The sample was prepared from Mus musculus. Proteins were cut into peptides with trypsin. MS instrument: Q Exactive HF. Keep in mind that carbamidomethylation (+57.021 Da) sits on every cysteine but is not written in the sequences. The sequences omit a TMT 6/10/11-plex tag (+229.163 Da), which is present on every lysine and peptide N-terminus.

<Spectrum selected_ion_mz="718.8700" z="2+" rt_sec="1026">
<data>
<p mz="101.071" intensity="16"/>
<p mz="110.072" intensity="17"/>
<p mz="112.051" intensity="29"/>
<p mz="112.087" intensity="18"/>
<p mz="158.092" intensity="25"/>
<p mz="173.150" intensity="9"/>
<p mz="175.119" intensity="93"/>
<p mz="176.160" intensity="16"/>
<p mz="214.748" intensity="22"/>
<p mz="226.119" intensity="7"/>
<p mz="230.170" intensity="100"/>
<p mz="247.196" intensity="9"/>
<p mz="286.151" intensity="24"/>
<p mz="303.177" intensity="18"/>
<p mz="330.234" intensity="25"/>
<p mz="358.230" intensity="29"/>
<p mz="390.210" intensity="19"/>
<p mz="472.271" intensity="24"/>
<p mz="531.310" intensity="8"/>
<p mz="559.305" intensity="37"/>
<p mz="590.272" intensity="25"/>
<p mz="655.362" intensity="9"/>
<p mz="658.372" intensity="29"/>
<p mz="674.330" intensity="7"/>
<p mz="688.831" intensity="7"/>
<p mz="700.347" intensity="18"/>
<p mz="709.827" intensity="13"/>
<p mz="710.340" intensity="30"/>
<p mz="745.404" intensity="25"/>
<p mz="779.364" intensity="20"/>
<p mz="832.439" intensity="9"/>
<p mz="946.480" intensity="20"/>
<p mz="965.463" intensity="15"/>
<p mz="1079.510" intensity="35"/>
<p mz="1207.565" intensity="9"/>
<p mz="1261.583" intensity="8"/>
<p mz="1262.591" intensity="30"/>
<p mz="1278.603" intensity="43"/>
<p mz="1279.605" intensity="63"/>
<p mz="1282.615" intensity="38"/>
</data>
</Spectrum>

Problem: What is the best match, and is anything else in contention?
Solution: QNSVSSNTSQR [secure]

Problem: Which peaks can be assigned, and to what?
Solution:
| m/z | ion |
|---|---|
| 175.119 | y1 |
| 303.177 | y2 |
| 390.210 | y3 |
| 779.364 | y7 |
| 965.463 | y9 |
| 1079.510 | y10 |
| 358.230 | b1 |
| 472.271 | b2 |
| 559.305 | b3 |
| 658.372 | b4 |
| 745.404 | b5 |
| 832.439 | b6 |
| 946.480 | b7 |
| 158.092 | y1-NH3 |
| 286.151 | y2-NH3 |
| 330.234 | a1 |
| 531.310 | a3 |
| 101.071 | immonium Q |
| 112.087 | immonium R-NH3 |
| 230.170 | tag ion |

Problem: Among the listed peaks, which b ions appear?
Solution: b1, b2, b3, b4, b5, b6 and b7.

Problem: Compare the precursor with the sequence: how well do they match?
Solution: Theoretical m/z = 718.8682, thus error = +2.5 ppm.